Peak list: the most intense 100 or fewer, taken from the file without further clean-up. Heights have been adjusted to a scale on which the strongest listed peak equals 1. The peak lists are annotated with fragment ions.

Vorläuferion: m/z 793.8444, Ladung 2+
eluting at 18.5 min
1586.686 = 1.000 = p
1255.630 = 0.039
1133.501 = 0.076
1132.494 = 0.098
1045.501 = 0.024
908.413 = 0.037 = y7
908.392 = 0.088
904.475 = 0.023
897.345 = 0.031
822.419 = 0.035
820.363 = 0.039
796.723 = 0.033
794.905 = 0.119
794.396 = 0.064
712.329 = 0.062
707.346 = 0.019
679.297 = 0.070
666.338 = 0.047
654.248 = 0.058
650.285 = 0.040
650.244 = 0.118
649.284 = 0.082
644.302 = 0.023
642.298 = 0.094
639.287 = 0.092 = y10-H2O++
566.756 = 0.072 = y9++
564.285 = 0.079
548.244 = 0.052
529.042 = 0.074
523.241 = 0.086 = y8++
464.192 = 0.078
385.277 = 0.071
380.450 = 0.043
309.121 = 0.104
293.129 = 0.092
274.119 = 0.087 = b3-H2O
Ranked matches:
1. GAYYSHDQTEPYR [probable]
Formula: C70H95N19O24 | Calculated monoisotopic mass: 1585.6797 Da | Precursor mass error: -3.5 ppm | Bond coverage: 3 of 12 | Protein: 17 kDa surface antigen (osrP, A0A0H3C4U7) | Position in protein: 275-287 | Neutral mass: 1585.674 Da | Order not shown by the fragments: G1-Y4, D7-R13

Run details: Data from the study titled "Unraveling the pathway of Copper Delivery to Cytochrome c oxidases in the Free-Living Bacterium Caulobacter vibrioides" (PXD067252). The analysed material came from Caulobacter vibrioides NA1000. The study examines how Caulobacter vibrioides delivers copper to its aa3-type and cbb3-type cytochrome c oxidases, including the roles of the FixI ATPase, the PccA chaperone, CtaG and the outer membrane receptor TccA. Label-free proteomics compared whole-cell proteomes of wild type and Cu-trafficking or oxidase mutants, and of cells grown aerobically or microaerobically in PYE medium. Washed cell pellets lysed by pressure disruption with 0.01% SDS; FASP with DTT/iodoacetamide and overnight trypsin digestion; nanoElute C18 25 cm nano-LC coupled to timsTOF Pro, DDA-PASEF, Mascot search. Sample conditions: strain: NA1000; material: whole cells. The peptides result from digestion with trypsin. For these measurements the instrument was timsTOF Pro.